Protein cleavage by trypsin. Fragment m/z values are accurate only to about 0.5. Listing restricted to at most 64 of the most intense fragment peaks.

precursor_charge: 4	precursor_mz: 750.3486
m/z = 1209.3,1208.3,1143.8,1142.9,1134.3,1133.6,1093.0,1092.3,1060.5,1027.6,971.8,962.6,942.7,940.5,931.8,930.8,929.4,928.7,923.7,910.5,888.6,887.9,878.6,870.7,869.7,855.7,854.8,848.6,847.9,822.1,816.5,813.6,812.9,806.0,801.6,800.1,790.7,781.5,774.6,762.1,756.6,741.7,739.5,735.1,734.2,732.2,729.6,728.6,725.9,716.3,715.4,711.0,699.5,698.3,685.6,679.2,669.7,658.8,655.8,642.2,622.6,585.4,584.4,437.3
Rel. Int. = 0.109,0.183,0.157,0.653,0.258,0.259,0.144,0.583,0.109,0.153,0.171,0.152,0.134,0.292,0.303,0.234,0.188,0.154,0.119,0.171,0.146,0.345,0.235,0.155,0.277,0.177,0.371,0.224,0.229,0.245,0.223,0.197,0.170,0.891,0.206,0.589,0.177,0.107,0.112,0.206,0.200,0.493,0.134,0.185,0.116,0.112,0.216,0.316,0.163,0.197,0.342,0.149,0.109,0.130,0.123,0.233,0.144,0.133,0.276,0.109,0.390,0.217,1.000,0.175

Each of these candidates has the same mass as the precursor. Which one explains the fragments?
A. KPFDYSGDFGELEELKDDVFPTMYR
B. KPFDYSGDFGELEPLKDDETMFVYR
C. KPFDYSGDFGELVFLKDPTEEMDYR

Answer: B

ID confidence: 0.99
What each peak is: 437.3 = y3, 584.4 = y4, 715.4 = y5, 816.5 = y6, 1060.5 = y8, 822.1 = y13^2+, 878.6 = y14^2+, 971.8 = y16^2+, 910.5 = b8, 622.6 = b11^2+, 679.2 = b12^2+, 848.6 = b15^2+, 1027.6 = b18^2+, 1092.3 = b19^2+, 728.6 = b19^3+, 1142.9 = b20^2+, 1208.3 = b21^2+, 806.0 = b21^3+, 854.8 = b22^3+, 887.9 = b23^3+, 585.4 = y4 isotope, 716.3 = y5 isotope